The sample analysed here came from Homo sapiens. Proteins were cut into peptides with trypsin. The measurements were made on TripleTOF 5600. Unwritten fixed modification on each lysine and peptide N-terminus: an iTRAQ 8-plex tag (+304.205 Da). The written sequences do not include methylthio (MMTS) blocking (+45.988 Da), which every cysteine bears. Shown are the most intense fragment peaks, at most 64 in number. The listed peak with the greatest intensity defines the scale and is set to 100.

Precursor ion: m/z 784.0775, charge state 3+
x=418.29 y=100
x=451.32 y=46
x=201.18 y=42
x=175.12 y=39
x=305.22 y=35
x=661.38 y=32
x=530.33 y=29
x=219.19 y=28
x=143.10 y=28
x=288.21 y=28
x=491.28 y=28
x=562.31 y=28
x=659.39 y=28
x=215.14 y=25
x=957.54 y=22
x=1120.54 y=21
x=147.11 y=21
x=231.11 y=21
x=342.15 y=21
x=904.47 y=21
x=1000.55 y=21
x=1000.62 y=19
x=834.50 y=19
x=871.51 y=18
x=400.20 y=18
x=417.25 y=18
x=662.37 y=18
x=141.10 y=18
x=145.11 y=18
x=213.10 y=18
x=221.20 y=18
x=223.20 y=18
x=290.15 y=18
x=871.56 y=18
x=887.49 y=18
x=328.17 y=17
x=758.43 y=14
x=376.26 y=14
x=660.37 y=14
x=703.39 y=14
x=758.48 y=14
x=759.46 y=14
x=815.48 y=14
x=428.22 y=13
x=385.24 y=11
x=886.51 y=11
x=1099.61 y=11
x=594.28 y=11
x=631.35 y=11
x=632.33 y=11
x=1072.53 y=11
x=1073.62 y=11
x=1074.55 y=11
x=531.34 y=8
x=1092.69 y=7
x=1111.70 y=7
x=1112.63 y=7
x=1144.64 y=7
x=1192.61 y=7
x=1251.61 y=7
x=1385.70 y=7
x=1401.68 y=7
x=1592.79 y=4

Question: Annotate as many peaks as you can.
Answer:
175.12  y1
417.25  y3
530.33  y4
758.43  y6
871.51  y7
1000.55  y8
1099.61  y9
491.28  b2
562.31  b3
661.38  b4
904.47  b6
1120.54  b8
1592.79  b12

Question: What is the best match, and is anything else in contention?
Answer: ADAVQDSEMVELVELEIR
Match confidence: 99%

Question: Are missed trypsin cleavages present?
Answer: No site was missed.

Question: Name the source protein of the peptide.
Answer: Elongation factor Tu, mitochondrial (TUFM, P49411), residues 186 to 203.

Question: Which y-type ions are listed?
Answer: y1, y3, y4, y6, y7, y8 and y9.

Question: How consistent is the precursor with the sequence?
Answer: Theoretical m/z = 784.0753, thus error = +2.8 ppm.